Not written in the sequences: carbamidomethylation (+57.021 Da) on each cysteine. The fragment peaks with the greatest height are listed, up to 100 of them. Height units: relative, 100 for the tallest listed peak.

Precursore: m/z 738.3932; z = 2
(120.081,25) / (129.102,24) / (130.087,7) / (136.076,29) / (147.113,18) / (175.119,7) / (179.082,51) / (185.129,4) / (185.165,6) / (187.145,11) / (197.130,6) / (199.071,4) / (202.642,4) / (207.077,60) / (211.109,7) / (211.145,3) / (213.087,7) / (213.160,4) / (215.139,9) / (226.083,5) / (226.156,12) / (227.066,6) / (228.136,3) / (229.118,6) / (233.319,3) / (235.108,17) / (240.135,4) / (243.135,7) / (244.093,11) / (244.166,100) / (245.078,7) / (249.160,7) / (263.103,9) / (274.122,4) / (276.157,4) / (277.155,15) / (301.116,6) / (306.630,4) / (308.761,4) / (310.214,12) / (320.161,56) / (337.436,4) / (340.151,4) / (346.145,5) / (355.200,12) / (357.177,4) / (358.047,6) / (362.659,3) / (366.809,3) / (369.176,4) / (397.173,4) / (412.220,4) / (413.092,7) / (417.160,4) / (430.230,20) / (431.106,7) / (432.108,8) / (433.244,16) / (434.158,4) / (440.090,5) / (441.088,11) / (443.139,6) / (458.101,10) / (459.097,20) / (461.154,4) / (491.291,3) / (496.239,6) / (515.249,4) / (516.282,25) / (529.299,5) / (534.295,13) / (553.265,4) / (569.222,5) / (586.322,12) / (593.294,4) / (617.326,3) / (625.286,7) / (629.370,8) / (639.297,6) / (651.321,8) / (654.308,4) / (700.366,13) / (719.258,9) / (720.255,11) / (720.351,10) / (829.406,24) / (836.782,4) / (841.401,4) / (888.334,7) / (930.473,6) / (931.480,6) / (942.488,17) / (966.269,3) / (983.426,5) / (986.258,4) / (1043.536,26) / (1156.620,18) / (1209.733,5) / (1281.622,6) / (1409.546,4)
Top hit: [Carbamyl]-YILTIENGVGEPK
Assignment confidence: 99%
Modified residues: carbamylation on the N-terminus; Explained intensity: 59%; Cleavages seen: 11 of 12; Protein match: Titin (TTN, Q8WZ42); Residues: 28269-28281; Protein's organism: Homo sapiens; Observed mass: 1474.772 Da
Explained peaks: 147.113: y1, 244.166: y2, 430.230: y4, 529.299: y5, 586.322: y6, 700.366: y7, 829.406: y8, 942.488: y9, 1043.536: y10, 1156.620: y11, 207.077: b1, 320.161: b2, 433.244: b3, 534.295: b4, 129.102: y1-H2O, 130.087: y1-NH3, 226.156: y2-H2O, 355.200: y3-H2O, 412.220: y4-H2O, 516.282: b4-H2O, 629.370: b5-H2O, 179.082: a1, 187.145: int. LT-CO, 197.130: int. LT-H2O, 215.139: int. LT, 226.083: int. EN-H2O, 243.135: int. IE, 244.093: int. EN, 301.116: int. ENG, 357.177: int. IEN, 136.076: imm Y

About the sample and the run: Derived from Homo sapiens. The sample: clinical group: histologically normal; time: adult; material: heart; extract: basic reversed-phase peptide fractionation; method: basic reversed-phase fractionation, LTQ Orbitrap Elite; fraction: 11. Protease: trypsin. Ion dissociation was performed by HCD.